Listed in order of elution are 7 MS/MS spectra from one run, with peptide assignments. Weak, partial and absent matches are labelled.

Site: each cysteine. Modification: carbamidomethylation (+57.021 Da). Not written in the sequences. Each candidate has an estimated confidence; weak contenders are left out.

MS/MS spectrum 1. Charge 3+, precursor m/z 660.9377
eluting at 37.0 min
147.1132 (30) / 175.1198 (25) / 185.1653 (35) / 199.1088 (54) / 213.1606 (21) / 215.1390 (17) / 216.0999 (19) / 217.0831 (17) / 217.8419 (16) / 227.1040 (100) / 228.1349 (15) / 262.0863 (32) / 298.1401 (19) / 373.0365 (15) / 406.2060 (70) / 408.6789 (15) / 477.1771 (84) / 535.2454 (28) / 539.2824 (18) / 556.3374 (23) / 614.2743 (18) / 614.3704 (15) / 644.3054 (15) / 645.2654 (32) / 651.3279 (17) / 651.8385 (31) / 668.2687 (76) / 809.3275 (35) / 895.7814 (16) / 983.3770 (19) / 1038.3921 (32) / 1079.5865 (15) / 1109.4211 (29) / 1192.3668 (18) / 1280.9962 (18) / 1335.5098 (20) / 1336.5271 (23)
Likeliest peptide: TCTNPAPEAGGDNCEGSSR as its M+1 isotope
Certainty: almost certain
Alternatives: -
Modified residues: only the fixed ones
Chemical formula: C74H118N26O34S2
Monoisotopic mass: 1978.7745 Da
Precursor neutral mass: 1979.791 Da (M+1 peak)
Ions assigned:
147.1132 (30) (unknown) / 175.1198 (25) (y1) / 185.1653 (35) (unknown) / 199.1088 (54) (internal PE-CO) / 213.1606 (21) (unknown) / 215.1390 (17) (unknown) / 216.0999 (19) (internal TN) / 217.0831 (17) (unknown) / 217.8419 (16) (unknown) / 227.1040 (100) (internal PE) / 228.1349 (15) (unknown) / 262.0863 (32) (b2) / 298.1401 (19) (internal APE) / 373.0365 (15) (unknown) / 406.2060 (70) (y4) / 408.6789 (15) (unknown) / 477.1771 (84) (b4) / 535.2454 (28) (y5) / 539.2824 (18) (unknown) / 556.3374 (23) (unknown) / 614.2743 (18) (unknown) / 614.3704 (15) (unknown) / 644.3054 (15) (unknown) / 645.2654 (32) (b6) / 651.3279 (17) (unknown) / 651.8385 (31) (unknown) / 668.2687 (76) (y13 2+) / 809.3275 (35) (y7) / 895.7814 (16) (unknown) / 983.3770 (19) (unknown) / 1038.3921 (32) (y10) / 1079.5865 (15) (unknown) / 1109.4211 (29) (y11) / 1192.3668 (18) (unknown) / 1280.9962 (18) (unknown) / 1335.5098 (20) (y13) / 1336.5271 (23) (unknown)

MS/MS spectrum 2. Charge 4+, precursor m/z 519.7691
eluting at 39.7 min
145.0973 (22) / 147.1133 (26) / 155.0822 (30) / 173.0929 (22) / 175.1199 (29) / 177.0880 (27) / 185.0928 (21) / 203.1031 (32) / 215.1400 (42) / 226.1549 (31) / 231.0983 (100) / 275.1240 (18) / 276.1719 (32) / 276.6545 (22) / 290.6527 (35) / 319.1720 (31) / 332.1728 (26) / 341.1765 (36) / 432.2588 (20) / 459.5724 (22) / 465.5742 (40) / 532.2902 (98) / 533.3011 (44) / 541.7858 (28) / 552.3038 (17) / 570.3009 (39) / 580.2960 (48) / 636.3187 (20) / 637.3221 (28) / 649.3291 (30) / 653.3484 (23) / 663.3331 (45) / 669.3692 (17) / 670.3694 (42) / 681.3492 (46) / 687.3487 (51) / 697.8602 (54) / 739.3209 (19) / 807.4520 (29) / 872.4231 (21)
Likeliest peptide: HRGGTATPGTGPLSDHTLGSR as its M+1 isotope
Certainty: almost certain
Alternatives: -
Modified residues: none
Chemical formula: C85H139N31O30
Monoisotopic mass: 2074.0304 Da
Precursor neutral mass: 2075.047 Da (M+1 peak)
Ions assigned:
145.0973 (22) (internal TA-CO) / 147.1133 (26) (unknown) / 155.0822 (30) (internal PG) / 173.0929 (22) (internal TA) / 175.1199 (29) (y1) / 177.0880 (27) (unknown) / 185.0928 (21) (unknown) / 203.1031 (32) (unknown) / 215.1400 (42) (internal TL) / 226.1549 (31) (unknown) / 231.0983 (100) (unknown) / 275.1240 (18) (unknown) / 276.1719 (32) (unknown) / 276.6545 (22) (unknown) / 290.6527 (35) (b6 2+) / 319.1720 (31) (y3) / 332.1728 (26) (b7-H2O 2+) / 341.1765 (36) (b7 2+) / 432.2588 (20) (y4) / 459.5724 (22) (unknown) / 465.5742 (40) (y14 3+) / 532.2902 (98) (unknown) / 533.3011 (44) (y5) / 541.7858 (28) (y10 2+) / 552.3038 (17) (a6) / 570.3009 (39) (y11 2+) / 580.2960 (48) (b6) / 636.3187 (20) (unknown) / 637.3221 (28) (b14-NH3 2+) / 649.3291 (30) (y13 2+) / 653.3484 (23) (y6-NH3) / 663.3331 (45) (b7-H2O) / 669.3692 (17) (unknown) / 670.3694 (42) (y6) / 681.3492 (46) (b7) / 687.3487 (51) (unknown) / 697.8602 (54) (y14 2+) / 739.3209 (19) (unknown) / 807.4520 (29) (unknown) / 872.4231 (21) (y8)

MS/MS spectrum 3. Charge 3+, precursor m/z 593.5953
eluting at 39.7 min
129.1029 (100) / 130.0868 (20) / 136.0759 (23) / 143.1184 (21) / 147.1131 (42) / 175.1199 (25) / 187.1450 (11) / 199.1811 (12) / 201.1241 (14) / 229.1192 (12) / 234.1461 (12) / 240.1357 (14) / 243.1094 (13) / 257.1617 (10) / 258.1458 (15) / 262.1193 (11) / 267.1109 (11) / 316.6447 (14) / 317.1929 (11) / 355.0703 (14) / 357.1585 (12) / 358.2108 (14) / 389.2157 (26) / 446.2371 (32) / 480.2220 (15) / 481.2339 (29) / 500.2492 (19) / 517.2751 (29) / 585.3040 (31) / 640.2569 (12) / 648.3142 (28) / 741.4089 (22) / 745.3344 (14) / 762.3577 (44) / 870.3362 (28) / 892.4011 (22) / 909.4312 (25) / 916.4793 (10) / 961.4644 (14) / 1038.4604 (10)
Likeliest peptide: VEHNCTEFNMQNQK
Certainty: almost certain
Alternatives: -
Modified residues: only the fixed ones
Chemical formula: C72H111N23O26S2
Monoisotopic mass: 1777.7512 Da
Precursor neutral mass: 1777.764 Da
Peptide ends: one end was not made by the enzyme
Ions assigned:
129.1029 (100) (y1-H2O) / 130.0868 (20) (y1-NH3) / 136.0759 (23) (unknown) / 143.1184 (21) (unknown) / 147.1131 (42) (y1) / 175.1199 (25) (unknown) / 187.1450 (11) (unknown) / 199.1811 (12) (unknown) / 201.1241 (14) (a2) / 229.1192 (12) (b2) / 234.1461 (12) (unknown) / 240.1357 (14) (unknown) / 243.1094 (13) (internal QN) / 257.1617 (10) (y2-H2O) / 258.1458 (15) (y2-NH3) / 262.1193 (11) (internal FN) / 267.1109 (11) (internal EH) / 316.6447 (14) (unknown) / 317.1929 (11) (unknown) / 355.0703 (14) (unknown) / 357.1585 (12) (unknown) / 358.2108 (14) (unknown) / 389.2157 (26) (y3) / 446.2371 (32) (unknown) / 480.2220 (15) (b4) / 481.2339 (29) (unknown) / 500.2492 (19) (y4-NH3) / 517.2751 (29) (y4) / 585.3040 (31) (unknown) / 640.2569 (12) (b5) / 648.3142 (28) (y5) / 741.4089 (22) (unknown) / 745.3344 (14) (y6-NH3) / 762.3577 (44) (y6) / 870.3362 (28) (b7) / 892.4011 (22) (y7-NH3) / 909.4312 (25) (y7) / 916.4793 (10) (unknown) / 961.4644 (14) (unknown) / 1038.4604 (10) (y8)

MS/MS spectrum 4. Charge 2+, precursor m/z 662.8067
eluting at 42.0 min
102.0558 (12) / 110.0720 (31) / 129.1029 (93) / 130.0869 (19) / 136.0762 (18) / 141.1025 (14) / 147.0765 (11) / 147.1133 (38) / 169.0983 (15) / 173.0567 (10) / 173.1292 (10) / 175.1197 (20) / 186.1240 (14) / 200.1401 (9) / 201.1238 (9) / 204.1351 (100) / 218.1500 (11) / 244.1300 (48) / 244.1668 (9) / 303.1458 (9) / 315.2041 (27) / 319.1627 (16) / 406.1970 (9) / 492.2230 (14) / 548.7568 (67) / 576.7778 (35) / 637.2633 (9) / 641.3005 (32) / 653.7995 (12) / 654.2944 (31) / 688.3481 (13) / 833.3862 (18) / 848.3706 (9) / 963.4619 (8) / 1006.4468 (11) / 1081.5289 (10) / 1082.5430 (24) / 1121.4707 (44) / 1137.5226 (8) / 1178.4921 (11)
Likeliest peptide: [Carbamyl]-EYRPVCGTDGK
Certainty: highly likely
Alternatives: -
Modified residues: carbamylation on the N-terminus
Chemical formula: C54H85N17O20S
Monoisotopic mass: 1323.5877 Da
Precursor neutral mass: 1323.599 Da
Ions assigned:
102.0558 (12) (immonium E) / 110.0720 (31) (unknown) / 129.1029 (93) (y1-H2O) / 130.0869 (19) (y1-NH3) / 136.0762 (18) (immonium Y) / 141.1025 (14) (unknown) / 147.0765 (11) (unknown) / 147.1133 (38) (y1) / 169.0983 (15) (unknown) / 173.0567 (10) (b1) / 173.1292 (10) (unknown) / 175.1197 (20) (unknown) / 186.1240 (14) (y2-H2O) / 200.1401 (9) (unknown) / 201.1238 (9) (unknown) / 204.1351 (100) (y2) / 218.1500 (11) (unknown) / 244.1300 (48) (unknown) / 244.1668 (9) (unknown) / 303.1458 (9) (unknown) / 315.2041 (27) (unknown) / 319.1627 (16) (y3) / 406.1970 (9) (unknown) / 492.2230 (14) (b3) / 548.7568 (67) (unknown) / 576.7778 (35) (y10 2+) / 637.2633 (9) (y6) / 641.3005 (32) (unknown) / 653.7995 (12) (precursor-H2O 2+) / 654.2944 (31) (precursor-NH3 2+) / 688.3481 (13) (b5) / 833.3862 (18) (y8) / 848.3706 (9) (b6) / 963.4619 (8) (unknown) / 1006.4468 (11) (b8) / 1081.5289 (10) (unknown) / 1082.5430 (24) (unknown) / 1121.4707 (44) (b9) / 1137.5226 (8) (unknown) / 1178.4921 (11) (b10)

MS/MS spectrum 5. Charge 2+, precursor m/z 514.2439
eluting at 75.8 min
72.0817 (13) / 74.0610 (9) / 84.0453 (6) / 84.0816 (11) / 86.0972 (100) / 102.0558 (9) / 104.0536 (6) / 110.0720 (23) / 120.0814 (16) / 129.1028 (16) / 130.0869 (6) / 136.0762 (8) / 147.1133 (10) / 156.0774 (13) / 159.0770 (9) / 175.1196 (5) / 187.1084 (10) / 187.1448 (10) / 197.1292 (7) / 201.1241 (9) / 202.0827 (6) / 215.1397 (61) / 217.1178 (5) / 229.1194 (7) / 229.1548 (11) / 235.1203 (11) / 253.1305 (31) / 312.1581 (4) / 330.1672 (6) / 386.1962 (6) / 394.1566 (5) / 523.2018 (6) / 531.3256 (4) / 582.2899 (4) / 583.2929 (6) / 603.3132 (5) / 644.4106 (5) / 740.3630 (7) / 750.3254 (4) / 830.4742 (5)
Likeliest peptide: TGEPFDFSK
Certainty: about even
Alternatives: -
Precursor neutral mass: 1026.473 Da
Ions assigned:
72.0817 (13) (unknown) / 74.0610 (9) (a1) / 84.0453 (6) (immonium E-H2O) / 84.0816 (11) (immonium K-NH3) / 86.0972 (100) (unknown) / 102.0558 (9) (immonium E) / 104.0536 (6) (unknown) / 110.0720 (23) (unknown) / 120.0814 (16) (immonium F) / 129.1028 (16) (y1-H2O) / 130.0869 (6) (y1-NH3) / 136.0762 (8) (unknown) / 147.1133 (10) (y1) / 156.0774 (13) (unknown) / 159.0770 (9) (b2) / 175.1196 (5) (unknown) / 187.1084 (10) (unknown) / 187.1448 (10) (unknown) / 197.1292 (7) (unknown) / 201.1241 (9) (unknown) / 202.0827 (6) (unknown) / 215.1397 (61) (unknown) / 217.1178 (5) (y2-NH3) / 229.1194 (7) (unknown) / 229.1548 (11) (unknown) / 235.1203 (11) (unknown) / 253.1305 (31) (unknown) / 312.1581 (4) (unknown) / 330.1672 (6) (unknown) / 386.1962 (6) (unknown) / 394.1566 (5) (unknown) / 523.2018 (6) (unknown) / 531.3256 (4) (unknown) / 582.2899 (4) (unknown) / 583.2929 (6) (unknown) / 603.3132 (5) (unknown) / 644.4106 (5) (unknown) / 740.3630 (7) (y6) / 750.3254 (4) (unknown) / 830.4742 (5) (unknown)

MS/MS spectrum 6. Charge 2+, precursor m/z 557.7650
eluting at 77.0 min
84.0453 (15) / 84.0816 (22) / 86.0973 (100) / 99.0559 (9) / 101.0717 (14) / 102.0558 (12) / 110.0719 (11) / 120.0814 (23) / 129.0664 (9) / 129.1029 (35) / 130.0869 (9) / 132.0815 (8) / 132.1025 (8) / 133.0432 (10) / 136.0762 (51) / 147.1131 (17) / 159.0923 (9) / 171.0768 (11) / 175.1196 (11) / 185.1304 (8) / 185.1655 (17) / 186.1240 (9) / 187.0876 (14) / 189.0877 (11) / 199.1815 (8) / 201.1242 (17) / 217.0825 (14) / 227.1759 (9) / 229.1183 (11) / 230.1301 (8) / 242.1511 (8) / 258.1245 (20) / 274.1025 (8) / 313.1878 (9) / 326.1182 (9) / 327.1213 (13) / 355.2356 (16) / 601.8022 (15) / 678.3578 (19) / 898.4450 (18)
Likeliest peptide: TDGYNEIFR
Certainty: about even
Alternatives: -
Precursor neutral mass: 1113.515 Da
Ions assigned:
84.0453 (15) (immonium E-H2O) / 84.0816 (22) (unknown) / 86.0973 (100) (immonium L/I) / 99.0559 (9) (unknown) / 101.0717 (14) (unknown) / 102.0558 (12) (immonium E) / 110.0719 (11) (unknown) / 120.0814 (23) (immonium F) / 129.0664 (9) (unknown) / 129.1029 (35) (unknown) / 130.0869 (9) (unknown) / 132.0815 (8) (unknown) / 132.1025 (8) (unknown) / 133.0432 (10) (unknown) / 136.0762 (51) (immonium Y) / 147.1131 (17) (unknown) / 159.0923 (9) (unknown) / 171.0768 (11) (unknown) / 175.1196 (11) (y1) / 185.1304 (8) (unknown) / 185.1655 (17) (unknown) / 186.1240 (9) (unknown) / 187.0876 (14) (unknown) / 189.0877 (11) (a2) / 199.1815 (8) (unknown) / 201.1242 (17) (unknown) / 217.0825 (14) (b2) / 227.1759 (9) (unknown) / 229.1183 (11) (unknown) / 230.1301 (8) (unknown) / 242.1511 (8) (unknown) / 258.1245 (20) (unknown) / 274.1025 (8) (b3) / 313.1878 (9) (unknown) / 326.1182 (9) (unknown) / 327.1213 (13) (unknown) / 355.2356 (16) (unknown) / 601.8022 (15) (unknown) / 678.3578 (19) (y5) / 898.4450 (18) (y7)

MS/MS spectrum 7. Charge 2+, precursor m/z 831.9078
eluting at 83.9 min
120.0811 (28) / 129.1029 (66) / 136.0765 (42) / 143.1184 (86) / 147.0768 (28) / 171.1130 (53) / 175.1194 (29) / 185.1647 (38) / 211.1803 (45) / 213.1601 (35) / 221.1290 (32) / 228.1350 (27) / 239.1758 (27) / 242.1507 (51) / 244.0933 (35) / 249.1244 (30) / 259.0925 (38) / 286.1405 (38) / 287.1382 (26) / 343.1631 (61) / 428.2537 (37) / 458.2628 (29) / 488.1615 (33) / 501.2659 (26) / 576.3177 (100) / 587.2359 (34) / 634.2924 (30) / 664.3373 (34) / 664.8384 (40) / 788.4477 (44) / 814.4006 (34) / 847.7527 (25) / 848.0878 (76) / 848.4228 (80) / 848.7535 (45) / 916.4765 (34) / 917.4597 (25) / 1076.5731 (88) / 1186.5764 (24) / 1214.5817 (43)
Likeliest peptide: GGEEDVPLEHVPVQAS
Certainty: more likely than not
Alternatives: -
Precursor neutral mass: 1661.801 Da
Ions assigned:
120.0811 (28) (unknown) / 129.1029 (66) (unknown) / 136.0765 (42) (unknown) / 143.1184 (86) (unknown) / 147.0768 (28) (unknown) / 171.1130 (53) (unknown) / 175.1194 (29) (unknown) / 185.1647 (38) (unknown) / 211.1803 (45) (unknown) / 213.1601 (35) (unknown) / 221.1290 (32) (unknown) / 228.1350 (27) (unknown) / 239.1758 (27) (unknown) / 242.1507 (51) (unknown) / 244.0933 (35) (b3) / 249.1244 (30) (unknown) / 259.0925 (38) (unknown) / 286.1405 (38) (unknown) / 287.1382 (26) (y3-H2O) / 343.1631 (61) (unknown) / 428.2537 (37) (unknown) / 458.2628 (29) (unknown) / 488.1615 (33) (b5) / 501.2659 (26) (y5) / 576.3177 (100) (unknown) / 587.2359 (34) (b6) / 634.2924 (30) (unknown) / 664.3373 (34) (unknown) / 664.8384 (40) (unknown) / 788.4477 (44) (unknown) / 814.4006 (34) (unknown) / 847.7527 (25) (unknown) / 848.0878 (76) (unknown) / 848.4228 (80) (y8-H2O) / 848.7535 (45) (unknown) / 916.4765 (34) (unknown) / 917.4597 (25) (unknown) / 1076.5731 (88) (y10) / 1186.5764 (24) (unknown) / 1214.5817 (43) (unknown)

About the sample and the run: Sample species: Nematostella vectensis. The sample: material: whole polyps (3 females pooled); strain: North Carolina population; treatment: control (20 °C, normal conditions). Digestion enzyme: trypsin. MS2 spectra: HCD, acquired on Q Exactive.